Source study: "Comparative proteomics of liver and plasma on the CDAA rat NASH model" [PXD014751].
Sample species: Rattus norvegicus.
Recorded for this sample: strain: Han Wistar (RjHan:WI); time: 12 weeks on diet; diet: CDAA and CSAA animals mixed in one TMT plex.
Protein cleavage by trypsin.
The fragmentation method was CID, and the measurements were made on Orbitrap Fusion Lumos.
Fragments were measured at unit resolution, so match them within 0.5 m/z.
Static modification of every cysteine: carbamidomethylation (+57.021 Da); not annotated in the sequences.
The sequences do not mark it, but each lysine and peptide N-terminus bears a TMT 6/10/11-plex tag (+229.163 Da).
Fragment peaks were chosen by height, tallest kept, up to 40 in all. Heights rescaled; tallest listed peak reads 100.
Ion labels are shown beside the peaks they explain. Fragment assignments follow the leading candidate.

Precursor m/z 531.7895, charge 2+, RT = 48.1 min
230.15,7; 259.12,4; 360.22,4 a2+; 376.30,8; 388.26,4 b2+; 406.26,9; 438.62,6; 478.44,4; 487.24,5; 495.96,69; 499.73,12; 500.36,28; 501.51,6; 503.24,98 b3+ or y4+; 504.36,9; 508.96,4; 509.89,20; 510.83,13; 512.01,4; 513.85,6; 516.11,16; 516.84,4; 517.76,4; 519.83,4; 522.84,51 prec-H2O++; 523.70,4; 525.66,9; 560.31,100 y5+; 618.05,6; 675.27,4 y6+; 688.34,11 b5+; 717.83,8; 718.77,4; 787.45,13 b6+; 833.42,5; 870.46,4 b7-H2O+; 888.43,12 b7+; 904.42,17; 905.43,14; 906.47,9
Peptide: GTN[+0.9840]GQVTR, 0.90
Formula: C40[13C]4H76N13[15N]O16; Intensity explained: 49%; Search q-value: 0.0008; Organism: Rattus norvegicus; Observed mass: 1061.564 Da